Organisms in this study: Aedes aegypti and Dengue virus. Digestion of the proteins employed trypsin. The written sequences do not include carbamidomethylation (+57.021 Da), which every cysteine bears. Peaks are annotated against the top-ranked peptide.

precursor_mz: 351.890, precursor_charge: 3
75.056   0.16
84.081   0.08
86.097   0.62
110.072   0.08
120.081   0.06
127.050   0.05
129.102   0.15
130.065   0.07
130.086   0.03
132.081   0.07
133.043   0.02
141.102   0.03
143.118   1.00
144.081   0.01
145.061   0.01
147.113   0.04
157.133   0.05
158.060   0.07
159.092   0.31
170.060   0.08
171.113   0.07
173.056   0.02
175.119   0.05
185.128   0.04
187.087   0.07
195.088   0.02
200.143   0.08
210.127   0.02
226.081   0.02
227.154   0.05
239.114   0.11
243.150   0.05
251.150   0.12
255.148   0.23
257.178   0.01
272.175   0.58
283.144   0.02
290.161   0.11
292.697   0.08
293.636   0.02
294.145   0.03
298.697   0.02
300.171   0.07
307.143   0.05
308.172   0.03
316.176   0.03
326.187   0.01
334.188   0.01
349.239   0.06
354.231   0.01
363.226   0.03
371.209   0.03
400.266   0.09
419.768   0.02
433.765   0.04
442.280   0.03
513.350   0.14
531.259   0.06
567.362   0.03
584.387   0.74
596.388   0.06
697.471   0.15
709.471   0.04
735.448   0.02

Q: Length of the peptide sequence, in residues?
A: 9 amino acid residues.

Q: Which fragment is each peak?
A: {"y_1 +R": 175.12, "y_2 +P": 272.18, "y_3 +K": 400.27, "y_4 +L": 513.35, "y_4^2": 257.18, "y_5 +A": 584.39, "y_5^2": 292.70, "y_6 +I": 697.47, "y_6^2": 349.24, "y_7^2 +W": 442.28, "b_2 +GI": 171.11, "y_2-17": 255.15, "y_5-17": 567.36, "y_7-17^2": 433.77, "a_2": 143.12, "IA-28 internal": 157.13, "IA internal": 185.13, "IW internal": 300.17, "WIA internal": 371.21, "imm(K-17)": 84.08, "imm(L/I)": 86.10, "imm(W)": 159.09}

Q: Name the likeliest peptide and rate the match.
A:
#1 GIWIALKPR | high

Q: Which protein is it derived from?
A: Uncharacterized protein (5579926, A0A6I8TDL8, Aedes aegypti), residues 526 to 534; the same sequence is also encoded elsewhere (other genes: 1).

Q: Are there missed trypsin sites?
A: No missed cleavages.

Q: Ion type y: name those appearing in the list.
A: y1, y2, y3, y4, y5, y6 and y7.